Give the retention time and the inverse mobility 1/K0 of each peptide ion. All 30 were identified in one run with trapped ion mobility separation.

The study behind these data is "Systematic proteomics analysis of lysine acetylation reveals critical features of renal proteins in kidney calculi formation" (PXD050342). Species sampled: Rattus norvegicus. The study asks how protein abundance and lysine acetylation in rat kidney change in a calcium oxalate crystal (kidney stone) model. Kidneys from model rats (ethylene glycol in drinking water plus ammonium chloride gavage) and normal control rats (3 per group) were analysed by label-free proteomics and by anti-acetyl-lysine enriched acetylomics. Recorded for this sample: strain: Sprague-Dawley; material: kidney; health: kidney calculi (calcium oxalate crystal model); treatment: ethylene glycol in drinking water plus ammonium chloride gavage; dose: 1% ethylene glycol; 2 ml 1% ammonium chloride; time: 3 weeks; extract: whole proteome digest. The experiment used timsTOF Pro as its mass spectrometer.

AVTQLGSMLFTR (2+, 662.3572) RT 66.8 min; 1/K0 = 0.988
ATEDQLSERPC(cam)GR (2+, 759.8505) RT 9.8 min; 1/K0 = 1.026
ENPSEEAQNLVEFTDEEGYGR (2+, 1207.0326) RT 64.8 min; 1/K0 = 1.256
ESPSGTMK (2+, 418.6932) RT 6.6 min; 1/K0 = 0.778
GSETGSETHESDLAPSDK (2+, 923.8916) RT 9.4 min; 1/K0 = 1.126
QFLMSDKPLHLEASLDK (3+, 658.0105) RT 53.8 min; 1/K0 = 0.937
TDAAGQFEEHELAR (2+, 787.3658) RT 25.5 min; 1/K0 = 1.087
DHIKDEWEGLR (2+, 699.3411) RT 27.8 min; 1/K0 = 1.009
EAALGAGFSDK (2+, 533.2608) RT 25.7 min; 1/K0 = 0.882
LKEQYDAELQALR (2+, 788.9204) RT 38.6 min; 1/K0 = 1.076
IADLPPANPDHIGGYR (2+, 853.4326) RT 38.8 min; 1/K0 = 1.087
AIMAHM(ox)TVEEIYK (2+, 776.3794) RT 31.7 min; 1/K0 = 1.074
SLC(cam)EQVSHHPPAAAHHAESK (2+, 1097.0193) RT 7.8 min; 1/K0 = 1.258
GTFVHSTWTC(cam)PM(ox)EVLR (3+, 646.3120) RT 49.9 min; 1/K0 = 0.882
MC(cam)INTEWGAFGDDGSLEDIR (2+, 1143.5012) RT 77.0 min; 1/K0 = 1.254
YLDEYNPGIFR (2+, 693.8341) RT 57.5 min; 1/K0 = 1.005
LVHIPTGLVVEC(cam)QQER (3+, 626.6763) RT 51.4 min; 1/K0 = 0.873
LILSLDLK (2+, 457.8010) RT 57.8 min; 1/K0 = 0.850
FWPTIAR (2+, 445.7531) RT 50.5 min; 1/K0 = 0.863
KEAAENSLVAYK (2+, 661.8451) RT 17.2 min; 1/K0 = 0.983
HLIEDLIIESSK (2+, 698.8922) RT 58.4 min; 1/K0 = 1.048
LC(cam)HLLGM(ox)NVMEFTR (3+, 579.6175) RT 55.5 min; 1/K0 = 0.835
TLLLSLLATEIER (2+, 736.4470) RT 82.8 min; 1/K0 = 1.062
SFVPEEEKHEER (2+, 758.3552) RT 10.2 min; 1/K0 = 1.041
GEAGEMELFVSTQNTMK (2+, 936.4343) RT 60.1 min; 1/K0 = 1.175
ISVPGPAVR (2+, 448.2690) RT 30.4 min; 1/K0 = 0.794
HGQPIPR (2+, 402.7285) RT 7.6 min; 1/K0 = 0.828
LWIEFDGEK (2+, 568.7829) RT 61.2 min; 1/K0 = 0.900
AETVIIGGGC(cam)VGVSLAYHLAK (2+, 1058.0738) RT 69.2 min; 1/K0 = 1.363
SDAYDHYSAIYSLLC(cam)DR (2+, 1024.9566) RT 71.9 min; 1/K0 = 1.217